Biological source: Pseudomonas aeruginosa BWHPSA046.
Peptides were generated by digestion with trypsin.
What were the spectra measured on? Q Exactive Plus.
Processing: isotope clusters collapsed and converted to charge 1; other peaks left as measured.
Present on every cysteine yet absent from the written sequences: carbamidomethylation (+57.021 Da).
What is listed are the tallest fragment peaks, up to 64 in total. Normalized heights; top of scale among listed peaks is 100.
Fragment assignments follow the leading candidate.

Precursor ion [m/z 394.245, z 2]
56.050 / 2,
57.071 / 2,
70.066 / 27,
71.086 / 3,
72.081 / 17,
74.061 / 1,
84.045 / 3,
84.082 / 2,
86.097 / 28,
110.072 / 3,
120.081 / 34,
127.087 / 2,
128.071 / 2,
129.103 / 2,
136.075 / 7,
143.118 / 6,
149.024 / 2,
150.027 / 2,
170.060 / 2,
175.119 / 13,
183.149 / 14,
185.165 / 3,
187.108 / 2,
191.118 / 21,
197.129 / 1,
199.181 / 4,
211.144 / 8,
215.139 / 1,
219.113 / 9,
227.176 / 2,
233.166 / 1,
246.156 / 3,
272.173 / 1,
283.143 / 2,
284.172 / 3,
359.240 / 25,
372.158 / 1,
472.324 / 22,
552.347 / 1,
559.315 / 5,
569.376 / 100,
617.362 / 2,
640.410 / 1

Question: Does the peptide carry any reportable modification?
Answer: None.

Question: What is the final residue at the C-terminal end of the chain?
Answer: Arginine, written R.

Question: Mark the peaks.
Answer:
m/z 70.07: Imm-P
m/z 86.10: Imm-L/I
m/z 120.08: Imm-F
m/z 175.12: y1
m/z 183.15: PL-CO internal
m/z 191.12: a2
m/z 199.18: LI-CO internal
m/z 211.14: PL internal
m/z 219.11: b2
m/z 227.18: LI internal
m/z 246.16: y2
m/z 359.24: y3
m/z 472.32: y4
m/z 552.35: y5-NH3
m/z 569.38: y5
m/z 640.41: y6

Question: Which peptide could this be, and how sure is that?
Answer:
#1 FAPLIAR (very high)

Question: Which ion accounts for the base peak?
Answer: m/z 569.376 is labelled y5, which refers to the last 5 residues (PLIAR), charge 1+.